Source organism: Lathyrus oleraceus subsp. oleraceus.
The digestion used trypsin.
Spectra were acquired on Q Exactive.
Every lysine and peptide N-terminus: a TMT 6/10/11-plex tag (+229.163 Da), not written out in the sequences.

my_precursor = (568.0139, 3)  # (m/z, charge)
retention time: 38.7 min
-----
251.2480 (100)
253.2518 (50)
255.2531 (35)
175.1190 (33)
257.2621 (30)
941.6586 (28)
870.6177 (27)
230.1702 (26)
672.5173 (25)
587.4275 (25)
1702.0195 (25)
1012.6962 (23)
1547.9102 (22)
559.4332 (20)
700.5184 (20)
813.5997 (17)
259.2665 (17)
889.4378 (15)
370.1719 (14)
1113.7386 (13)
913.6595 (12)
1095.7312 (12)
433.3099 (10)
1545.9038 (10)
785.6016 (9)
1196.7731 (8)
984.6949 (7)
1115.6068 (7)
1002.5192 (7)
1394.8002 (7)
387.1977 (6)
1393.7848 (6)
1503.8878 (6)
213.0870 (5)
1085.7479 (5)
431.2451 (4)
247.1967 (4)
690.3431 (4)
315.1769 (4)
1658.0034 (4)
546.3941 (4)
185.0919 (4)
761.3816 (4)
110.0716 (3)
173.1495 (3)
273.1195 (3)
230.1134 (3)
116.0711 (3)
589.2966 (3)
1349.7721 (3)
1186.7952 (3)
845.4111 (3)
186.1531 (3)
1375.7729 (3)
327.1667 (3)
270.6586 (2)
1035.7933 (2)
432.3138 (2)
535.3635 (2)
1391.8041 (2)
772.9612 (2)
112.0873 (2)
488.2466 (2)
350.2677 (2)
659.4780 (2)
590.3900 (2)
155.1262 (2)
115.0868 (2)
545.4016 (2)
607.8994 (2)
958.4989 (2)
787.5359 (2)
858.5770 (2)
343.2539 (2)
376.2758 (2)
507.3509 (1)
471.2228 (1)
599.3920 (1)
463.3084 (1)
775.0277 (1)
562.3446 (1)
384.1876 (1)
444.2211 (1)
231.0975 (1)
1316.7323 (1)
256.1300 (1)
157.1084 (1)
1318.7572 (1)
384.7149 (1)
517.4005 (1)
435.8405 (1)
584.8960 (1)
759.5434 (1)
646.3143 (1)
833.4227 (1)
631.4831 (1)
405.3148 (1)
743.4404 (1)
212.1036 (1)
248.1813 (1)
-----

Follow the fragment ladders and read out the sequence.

The 3+ precursor at m/z 568.0139 corresponds to a neutral mass of 1701.020 Da.

From the C-terminus, the y series, with water plus one proton (19.018) as its origin:
y1 175.1190: +156.1012 = R
y3 387.1977: +212.0787 = tentatively D + P, order unknown
y4 488.2466: +101.0489 = T
y5 589.2966: +101.0500 = T
y6 690.3431: +101.0465 = T
y7 761.3816: +71.0385 = A
y? 889.4378: +128.0562 = tentatively Q, or A + G, order unknown
y? 1002.5192: +113.0814 = L/I
y? 1115.6068: +113.0876 = L/I
The whole peptide (MH+) lies 586.42 above the last y ion, matching K(+229.16) with the terminal +229.16

b-ion ladder, read starting at the N-terminus, from a single proton (1.007):
b1 587.4275: +586.4202 = K(+229.16) with the terminal +229.16
b2 700.5184: +113.0909 = L/I
b3 813.5997: +113.0813 = L/I
b4 870.6177: +57.0180 = G
b5 941.6586: +71.0409 = A
b6 1012.6962: +71.0376 = A
b7 1113.7386: +101.0424 = T

Combined: KLLGAATTT{212.0787}R. These steps give only the mass of each gap. L stands for leucine or isoleucine, which have the same mass.

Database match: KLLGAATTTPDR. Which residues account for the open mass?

Gap 212.0787 -> PD (212.080)
Peptide mass: 1701.019 Da (calculated).

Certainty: secure, 99%
Assignments:
y1	175.12
b5	941.66
b4	870.62
intact tag	230.17
a2	672.52
b1	587.43
parent	1702.02
b6	1012.70
a1	559.43
b2	700.52
b3	813.60
y9	889.44
y3-17	370.17
b7	1113.74
a5	913.66
b7-18	1095.73
a3	785.60
b8-18	1196.77
a6	984.69
y11	1115.61
y10	1002.52
y3	387.20
int PD	213.09
a7	1085.75
y6	690.34
int PD-28	185.09
y7	761.38
y2-17	273.12
y5	589.30
imm. R-17	112.09
y4	488.25
b8(2+)	607.90
y4-17	471.22
b8-17(2+)	599.39
parent-17(3+)	562.34
y1-18	157.11